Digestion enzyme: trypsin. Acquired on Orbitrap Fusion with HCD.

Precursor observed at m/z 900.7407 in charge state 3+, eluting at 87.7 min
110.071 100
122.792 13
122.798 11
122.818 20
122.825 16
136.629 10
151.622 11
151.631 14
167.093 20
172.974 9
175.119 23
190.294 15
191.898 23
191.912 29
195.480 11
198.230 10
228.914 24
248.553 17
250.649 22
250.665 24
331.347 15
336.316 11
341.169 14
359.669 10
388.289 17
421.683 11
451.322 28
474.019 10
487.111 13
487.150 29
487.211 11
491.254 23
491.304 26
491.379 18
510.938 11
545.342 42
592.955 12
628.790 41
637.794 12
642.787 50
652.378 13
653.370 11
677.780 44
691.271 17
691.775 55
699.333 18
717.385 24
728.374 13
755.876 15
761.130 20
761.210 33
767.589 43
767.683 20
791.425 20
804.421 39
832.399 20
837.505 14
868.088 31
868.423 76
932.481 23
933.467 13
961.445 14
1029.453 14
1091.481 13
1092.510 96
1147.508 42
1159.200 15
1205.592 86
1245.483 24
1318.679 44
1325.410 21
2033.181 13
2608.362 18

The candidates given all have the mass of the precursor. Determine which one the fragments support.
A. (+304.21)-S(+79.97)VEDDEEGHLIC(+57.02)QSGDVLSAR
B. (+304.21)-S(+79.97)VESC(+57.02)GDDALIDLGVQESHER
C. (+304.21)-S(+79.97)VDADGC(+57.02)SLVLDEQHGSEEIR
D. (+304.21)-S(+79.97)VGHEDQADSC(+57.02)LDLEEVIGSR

Choose A, (+304.21)-S(+79.97)VEDDEEGHLIC(+57.02)QSGDVLSAR.

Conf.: very strong
Assignments:
175.119 → y(1) +R
545.342 → y(5)
717.385 → y(7) +GD
804.421 → y(8) +S
932.481 → y(9) +Q
1092.510 → y(10) +C(+57.02)
1205.592 → y(11) +I
1318.679 → y(12) +L
728.374 → y(13)^2+ +H
1245.483 → b(8)
691.775 → b(9)^2+ +H
832.399 → b(5)-98
961.445 → b(6)-98
1147.508 → b(8)-98
642.787 → b(9)-98^2+
699.333 → b(10)-98^2+
755.876 → b(11)-98^2+
1029.453 → b(16)-98^2+
868.088 → prec-98^3+
110.071 → Imm-H
868.423 → prec-98^3+ isotope